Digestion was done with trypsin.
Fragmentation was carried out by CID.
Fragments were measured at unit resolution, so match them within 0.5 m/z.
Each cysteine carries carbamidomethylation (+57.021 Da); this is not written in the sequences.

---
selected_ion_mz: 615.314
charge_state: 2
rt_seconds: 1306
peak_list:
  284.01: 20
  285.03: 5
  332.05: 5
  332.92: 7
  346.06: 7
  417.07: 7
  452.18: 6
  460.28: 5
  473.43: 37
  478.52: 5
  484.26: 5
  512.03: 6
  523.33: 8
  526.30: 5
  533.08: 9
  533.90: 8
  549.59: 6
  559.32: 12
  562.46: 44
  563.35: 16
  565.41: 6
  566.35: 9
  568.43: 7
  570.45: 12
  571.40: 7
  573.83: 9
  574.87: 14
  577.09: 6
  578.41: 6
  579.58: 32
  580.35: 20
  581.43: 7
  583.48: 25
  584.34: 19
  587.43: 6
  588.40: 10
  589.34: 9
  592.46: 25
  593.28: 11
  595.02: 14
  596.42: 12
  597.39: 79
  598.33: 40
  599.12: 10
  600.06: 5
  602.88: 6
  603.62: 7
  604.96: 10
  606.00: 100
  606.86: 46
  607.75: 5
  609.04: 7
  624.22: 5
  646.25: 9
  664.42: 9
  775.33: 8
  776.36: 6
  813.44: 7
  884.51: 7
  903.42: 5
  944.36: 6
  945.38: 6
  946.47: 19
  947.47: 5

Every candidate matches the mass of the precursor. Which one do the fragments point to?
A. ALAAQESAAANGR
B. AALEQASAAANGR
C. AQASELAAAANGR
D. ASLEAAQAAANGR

The answer is ALAAQESAAANGR, option A. b and y ions matched in the spectrum: 12 for A, 8 for B, 7 for C and 6 for D.

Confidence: 0.99
Labelled peaks:
y3	346.06
y4	417.07
y11++	523.33
y6	559.32
b6-H2O	566.35
y12++	579.58
precursor-H2O++	606.00
y7	646.25
y8	775.33
b9	813.44
b10	884.51
y9	903.42